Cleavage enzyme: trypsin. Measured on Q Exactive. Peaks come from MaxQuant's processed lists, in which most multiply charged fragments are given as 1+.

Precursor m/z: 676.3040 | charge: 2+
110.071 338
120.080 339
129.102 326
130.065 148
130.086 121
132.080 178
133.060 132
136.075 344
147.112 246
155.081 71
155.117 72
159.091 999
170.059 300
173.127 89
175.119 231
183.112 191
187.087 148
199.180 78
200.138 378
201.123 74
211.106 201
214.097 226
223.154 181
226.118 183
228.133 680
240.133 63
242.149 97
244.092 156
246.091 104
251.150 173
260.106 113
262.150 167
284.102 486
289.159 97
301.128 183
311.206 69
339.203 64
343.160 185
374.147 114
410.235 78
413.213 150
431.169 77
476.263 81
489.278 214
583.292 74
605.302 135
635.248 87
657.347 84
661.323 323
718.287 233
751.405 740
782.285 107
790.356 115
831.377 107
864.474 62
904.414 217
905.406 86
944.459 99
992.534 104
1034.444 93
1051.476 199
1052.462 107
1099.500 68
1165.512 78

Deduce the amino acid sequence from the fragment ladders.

Precursor: m/z 676.3040; charge: 2+; neutral mass: 1350.593 Da.

y series, C-terminal residue first, counted from water plus a proton (19.018):
y1 175.119: +156.101 = R
y2 262.150: +87.031 = S
y4 489.278: +227.128 = a gap that could be A + R, or L/I + N, or Q + V
y6 661.323: +172.045 = a gap that could be D + G
y7 790.356: +129.033 = E
y8 904.414: +114.058 = N
y9 1051.476: +147.062 = F
y10 1165.512: +114.036 = N
From the final y ion to the full peptide (MH+): 186.09 = W

Reading, N- to C-terminus: WNFNE[172.045 Da][227.128 Da]SR (unresolved stretches are given as masses).

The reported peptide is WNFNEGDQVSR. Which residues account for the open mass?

The gap of 172.045 is GD, calculated 172.048.
The gap of 227.128 is QV, calculated 227.127.
Calculated mass 1350.595 Da; observed 1350.593 Da.

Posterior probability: 99%
Fragment ions:
175.119,y1 +R
262.150,y2 +S
489.278,y4 +QV
661.323,y6 +GD
790.356,y7 +E
904.414,y8 +N
1051.476,y9 +F
1165.512,y10 +N
301.128,b2 +WN
1034.444,y9-NH3
284.102,b2-NH3
431.169,b3-NH3
343.160,internal DQV
120.080,imm F
159.091,imm W